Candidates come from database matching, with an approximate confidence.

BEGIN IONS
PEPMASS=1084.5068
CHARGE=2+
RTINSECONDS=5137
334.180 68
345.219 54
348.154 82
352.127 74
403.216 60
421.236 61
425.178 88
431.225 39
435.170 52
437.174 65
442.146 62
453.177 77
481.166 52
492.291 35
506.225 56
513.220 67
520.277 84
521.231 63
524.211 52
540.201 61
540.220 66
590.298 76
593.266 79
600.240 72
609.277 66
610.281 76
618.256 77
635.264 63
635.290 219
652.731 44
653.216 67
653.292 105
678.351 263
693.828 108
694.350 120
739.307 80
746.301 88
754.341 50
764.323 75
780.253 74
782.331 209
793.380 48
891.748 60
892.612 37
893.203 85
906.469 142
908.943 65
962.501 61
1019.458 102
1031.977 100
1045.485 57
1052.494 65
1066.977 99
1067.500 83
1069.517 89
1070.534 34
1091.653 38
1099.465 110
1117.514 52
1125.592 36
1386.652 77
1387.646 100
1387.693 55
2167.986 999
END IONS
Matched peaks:
345.219	y3
352.127	b3
435.170	b4-H2O
453.177	b4
492.291	y4
540.220	b5
635.290	b6-H2O
653.292	b6
678.351	y6
693.828	y12^2
754.341	a7
764.323	b7-H2O
782.331	b7
793.380	y7
906.469	y8
908.943	y16^2
1052.494	y9-NH3
1069.517	y9
1099.465	b10
1386.652	y12
1387.646	y12 iso1
2167.986	precursor
Peptide matches:
* GM(ox)FTSIEPGYYLDGEFGIR (very high, 99%)
Formula: C99H142N22O31S | Theoretical neutral mass: 2166.9932 Da | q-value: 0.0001 | Observed mass: 2166.999 Da

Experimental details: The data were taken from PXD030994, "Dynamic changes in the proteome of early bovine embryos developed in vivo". The biological material was derived from Bos taurus. The proteins were cleaved with trypsin. The experiment used timsTOF Pro as its mass spectrometer.